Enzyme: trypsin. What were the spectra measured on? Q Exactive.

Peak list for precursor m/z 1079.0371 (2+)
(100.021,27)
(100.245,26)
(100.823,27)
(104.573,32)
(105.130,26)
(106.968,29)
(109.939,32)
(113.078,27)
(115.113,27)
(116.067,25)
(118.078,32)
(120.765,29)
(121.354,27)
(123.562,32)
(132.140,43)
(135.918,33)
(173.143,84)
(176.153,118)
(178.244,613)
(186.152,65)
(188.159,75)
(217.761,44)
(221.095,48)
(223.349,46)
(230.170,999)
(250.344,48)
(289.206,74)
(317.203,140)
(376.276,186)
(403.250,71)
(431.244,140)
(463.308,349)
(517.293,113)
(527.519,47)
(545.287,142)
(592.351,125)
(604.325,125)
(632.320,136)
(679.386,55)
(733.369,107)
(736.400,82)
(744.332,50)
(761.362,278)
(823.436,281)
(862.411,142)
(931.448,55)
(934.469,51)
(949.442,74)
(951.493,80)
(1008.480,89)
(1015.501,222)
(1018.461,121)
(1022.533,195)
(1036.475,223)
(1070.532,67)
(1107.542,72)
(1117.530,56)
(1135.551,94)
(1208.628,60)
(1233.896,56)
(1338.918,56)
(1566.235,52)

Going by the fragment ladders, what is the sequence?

Given a precursor m/z of 1079.0371 and a charge of 2+, the neutral mass equals 2156.060 Da.

Stepping through the y ions from the C-terminus, beginning from water plus a proton (19.018):
y1 376.276: +357.258 = K(+229.16)
y2 463.308: +87.032 = S
y3 592.351: +129.043 = E
y4 679.386: +87.035 = S
y5 736.400: +57.014 = G
y6 823.436: +87.036 = S
y7 951.493: +128.057 = Q
y8 1022.533: +71.040 = A
y? 1208.628: +186.095 = a gap (could be W, or S + V, in either order)
The last y ion falls 948.44 short of MH+, which corresponds to an unresolved gap

b series from the N-terminal end, starting value H+ (1.007):
b1 317.203: +316.196 = S with the terminal +229.16
b2 431.244: +114.041 = N
b3 545.287: +114.043 = N
b4 632.320: +87.033 = S
b5 761.362: +129.042 = E
b6 862.411: +101.049 = T
b7 949.442: +87.031 = S
b8 1036.475: +87.033 = S
b9 1135.551: +99.076 = V

The match is (+229.16)-SNNSETSSVAQSGSESK(+229.16) (calculated mass 2156.060 Da).

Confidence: firm
Peak assignments: intact tag = 230.170, y2 = 463.308, y6 = 823.436, b5 = 761.362, b8 = 1036.475, y8 = 1022.533, y1 = 376.276, b6 = 862.411, b3 = 545.287, b1 = 317.203, b2 = 431.244, b4 = 632.320, a4 = 604.325, y3 = 592.351, b8-H2O = 1018.461, a3 = 517.293, a5 = 733.369, b9 = 1135.551, a8 = 1008.480, y5 = 736.400, y7 = 951.493, b7 = 949.442, a1 = 289.206, a9 = 1107.542, a2 = 403.250, precursor-NH3++ = 1070.532, y10 = 1208.628, b9-H2O = 1117.530, y4 = 679.386, y7-NH3 = 934.469, b5-NH3 = 744.332